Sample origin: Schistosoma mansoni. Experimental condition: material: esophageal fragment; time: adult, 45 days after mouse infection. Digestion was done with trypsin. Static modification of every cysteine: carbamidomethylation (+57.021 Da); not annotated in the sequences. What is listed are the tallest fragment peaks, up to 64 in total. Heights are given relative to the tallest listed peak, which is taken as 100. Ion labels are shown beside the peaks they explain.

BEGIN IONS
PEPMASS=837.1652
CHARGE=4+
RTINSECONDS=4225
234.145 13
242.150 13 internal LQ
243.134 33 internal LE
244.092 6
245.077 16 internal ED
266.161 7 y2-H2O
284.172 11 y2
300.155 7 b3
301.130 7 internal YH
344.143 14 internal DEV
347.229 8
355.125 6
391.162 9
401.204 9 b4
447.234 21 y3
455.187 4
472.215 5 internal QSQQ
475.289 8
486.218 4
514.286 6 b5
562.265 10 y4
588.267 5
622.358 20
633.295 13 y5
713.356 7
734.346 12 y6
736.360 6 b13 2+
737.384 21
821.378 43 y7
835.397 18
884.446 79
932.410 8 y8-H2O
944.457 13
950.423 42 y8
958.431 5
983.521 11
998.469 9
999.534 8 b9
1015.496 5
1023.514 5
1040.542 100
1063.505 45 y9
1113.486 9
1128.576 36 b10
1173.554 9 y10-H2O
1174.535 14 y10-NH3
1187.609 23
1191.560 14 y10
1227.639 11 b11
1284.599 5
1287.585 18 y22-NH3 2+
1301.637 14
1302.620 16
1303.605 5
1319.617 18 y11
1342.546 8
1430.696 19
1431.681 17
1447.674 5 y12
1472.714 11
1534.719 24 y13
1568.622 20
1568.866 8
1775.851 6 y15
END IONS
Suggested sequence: IADTLKLEDEVEDVLQSQQQLESTADYHK [very high]
Modified residues: none
Matched intensity: 49%
Cleavages seen: 20 of 28
Stretches of unproven order: I1-D3, K6-D9, E12-D13, L15-Q16, H28-K29